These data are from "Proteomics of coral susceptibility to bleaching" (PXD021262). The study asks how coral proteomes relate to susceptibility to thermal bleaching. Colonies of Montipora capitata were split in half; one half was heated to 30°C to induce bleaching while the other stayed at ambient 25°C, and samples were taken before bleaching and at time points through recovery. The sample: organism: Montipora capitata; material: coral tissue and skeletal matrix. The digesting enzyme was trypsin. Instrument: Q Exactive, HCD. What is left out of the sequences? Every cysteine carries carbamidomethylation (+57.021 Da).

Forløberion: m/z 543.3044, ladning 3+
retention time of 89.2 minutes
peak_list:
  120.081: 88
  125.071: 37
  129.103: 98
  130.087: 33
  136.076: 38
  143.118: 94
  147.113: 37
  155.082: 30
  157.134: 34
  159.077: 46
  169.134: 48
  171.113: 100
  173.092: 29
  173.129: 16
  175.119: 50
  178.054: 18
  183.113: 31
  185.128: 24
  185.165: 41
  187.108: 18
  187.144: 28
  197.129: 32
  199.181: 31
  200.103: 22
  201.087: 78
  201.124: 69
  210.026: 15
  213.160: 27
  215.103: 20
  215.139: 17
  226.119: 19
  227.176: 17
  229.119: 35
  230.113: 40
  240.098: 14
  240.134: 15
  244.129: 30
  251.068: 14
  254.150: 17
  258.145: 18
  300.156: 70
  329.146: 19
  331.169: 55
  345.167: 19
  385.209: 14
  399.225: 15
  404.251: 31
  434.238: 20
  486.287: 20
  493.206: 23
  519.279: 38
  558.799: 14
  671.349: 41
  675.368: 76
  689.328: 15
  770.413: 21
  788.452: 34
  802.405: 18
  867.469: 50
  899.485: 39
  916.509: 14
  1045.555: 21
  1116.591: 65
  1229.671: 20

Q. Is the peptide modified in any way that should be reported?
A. No, none.

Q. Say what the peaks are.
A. 147.11 [y1+ +K]; 519.28 [y4+ +EKD]; 675.37 [y6+ +GV]; 788.45 [y7+ +L]; 916.51 [y8+ +Q]; 1045.56 [y9+ +E]; 1116.59 [y10+ +A]; 558.80 [y10++]; 1229.67 [y11+ +I]; 171.11 [b2+ +VA]; 300.16 [b3+ +E]; 399.23 [b4+ +V]; 129.10 [y1-H2O+]; 130.09 [y1-NH3+]; 244.13 [y2-H2O+]; 187.11 [y3-NH3++]; 899.49 [y8-NH3+]; 143.12 [a2+]; 329.15 [int. AEQ]

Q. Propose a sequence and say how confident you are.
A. VAEVIAEQLGVEKDK, 99%

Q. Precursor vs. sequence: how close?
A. We calculate m/z 543.3016, so the error is +5.2 ppm.

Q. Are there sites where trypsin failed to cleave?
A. Missed sites: 1, after K13.